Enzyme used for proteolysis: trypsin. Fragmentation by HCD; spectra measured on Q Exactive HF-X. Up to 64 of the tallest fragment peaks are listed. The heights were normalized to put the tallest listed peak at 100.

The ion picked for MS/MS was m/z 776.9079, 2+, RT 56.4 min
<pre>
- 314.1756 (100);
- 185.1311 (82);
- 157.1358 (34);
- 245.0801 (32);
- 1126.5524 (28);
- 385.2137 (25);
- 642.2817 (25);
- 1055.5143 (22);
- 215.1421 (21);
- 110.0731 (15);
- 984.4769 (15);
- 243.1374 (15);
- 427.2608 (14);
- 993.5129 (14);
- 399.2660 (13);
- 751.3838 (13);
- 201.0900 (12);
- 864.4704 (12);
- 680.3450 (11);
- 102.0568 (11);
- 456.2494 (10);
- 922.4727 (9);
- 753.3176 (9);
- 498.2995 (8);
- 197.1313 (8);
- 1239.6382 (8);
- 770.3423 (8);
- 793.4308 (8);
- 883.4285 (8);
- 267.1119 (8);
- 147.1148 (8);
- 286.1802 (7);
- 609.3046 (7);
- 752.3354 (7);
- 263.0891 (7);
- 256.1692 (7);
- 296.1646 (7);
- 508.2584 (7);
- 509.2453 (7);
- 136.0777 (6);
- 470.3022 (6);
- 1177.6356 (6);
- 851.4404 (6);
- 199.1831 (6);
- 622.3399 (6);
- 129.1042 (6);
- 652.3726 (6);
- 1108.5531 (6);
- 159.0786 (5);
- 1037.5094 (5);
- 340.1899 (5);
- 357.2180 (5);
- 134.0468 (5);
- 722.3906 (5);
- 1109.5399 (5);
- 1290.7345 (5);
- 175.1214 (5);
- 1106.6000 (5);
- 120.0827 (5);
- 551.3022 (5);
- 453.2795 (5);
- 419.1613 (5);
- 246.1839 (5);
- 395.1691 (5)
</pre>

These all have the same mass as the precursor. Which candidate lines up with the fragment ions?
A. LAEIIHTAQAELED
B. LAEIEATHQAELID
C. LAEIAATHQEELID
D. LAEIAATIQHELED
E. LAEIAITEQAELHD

D
b and y ions matched: 8 for A, 7 for B, 10 for C, 14 for D and 8 for E.

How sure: firm
Peaks accounted for:
102.0568 imm. E
110.0731 imm. H
134.0468 y1
157.1358 a2
185.1311 b2
197.1313 int(TI-H2O)
201.0900 int(AE)
215.1421 int(TI)
243.1374 int(EI)
245.0801 y2-H2O
256.1692 int(IAA)
263.0891 y2
267.1119 int(HE)
286.1802 a3
296.1646 b3-H2O
314.1756 b3
357.2180 int(IAAT)
385.2137 int(AEIA)
399.2660 a4
427.2608 b4
470.3022 a5
498.2995 b5
508.2584 int(IQHE)
509.2453 int(HELE)
642.2817 y5
652.3726 b7-H2O
752.3354 y6-H2O
753.3176 y6-NH3
770.3423 y6
883.4285 y7
984.4769 y8
1037.5094 y9-H2O
1055.5143 y9
1126.5524 y10
1177.6356 b11
1239.6382 y11
1290.7345 b12